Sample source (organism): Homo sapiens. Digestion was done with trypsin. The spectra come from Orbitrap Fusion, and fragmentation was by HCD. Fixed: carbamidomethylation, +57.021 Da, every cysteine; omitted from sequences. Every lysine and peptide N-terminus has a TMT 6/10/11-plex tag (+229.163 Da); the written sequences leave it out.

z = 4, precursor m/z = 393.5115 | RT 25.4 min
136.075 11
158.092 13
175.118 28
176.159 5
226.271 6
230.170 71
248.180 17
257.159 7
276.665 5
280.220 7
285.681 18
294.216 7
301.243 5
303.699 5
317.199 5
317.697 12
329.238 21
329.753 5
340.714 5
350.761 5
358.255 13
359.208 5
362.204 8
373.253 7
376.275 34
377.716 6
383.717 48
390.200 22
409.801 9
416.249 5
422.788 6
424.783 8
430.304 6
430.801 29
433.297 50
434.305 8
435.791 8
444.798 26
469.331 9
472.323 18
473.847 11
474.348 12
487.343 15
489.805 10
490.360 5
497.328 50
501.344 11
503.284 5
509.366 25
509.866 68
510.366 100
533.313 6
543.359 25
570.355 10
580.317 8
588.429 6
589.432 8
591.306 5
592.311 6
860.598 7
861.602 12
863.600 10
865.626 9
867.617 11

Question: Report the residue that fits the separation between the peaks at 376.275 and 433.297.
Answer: Between the peaks lies a gap of 57.022, matching glycine (G), for which the residue mass is 57.021.

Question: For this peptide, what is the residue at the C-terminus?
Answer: Lysine, i.e. K.

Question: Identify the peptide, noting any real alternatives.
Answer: KLSTIHGK
Chance of being right: 99%
Competing matches: nothing close

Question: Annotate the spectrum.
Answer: intact tag = 230.170; y3²⁺ = 285.681; b1²⁺ = 294.216; b2²⁺ = 350.761; y1 = 376.275; y2 = 433.297; b4-H2O²⁺ = 435.791; b4²⁺ = 444.798; b5²⁺ = 501.344; y3 = 570.355

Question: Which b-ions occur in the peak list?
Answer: b1, b2, b4 and b5.

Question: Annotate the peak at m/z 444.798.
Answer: m/z 444.798 is b4²⁺: the first 4 residues (KLST), charge 2+.

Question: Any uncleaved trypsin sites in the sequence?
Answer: 1 skipped, after K1.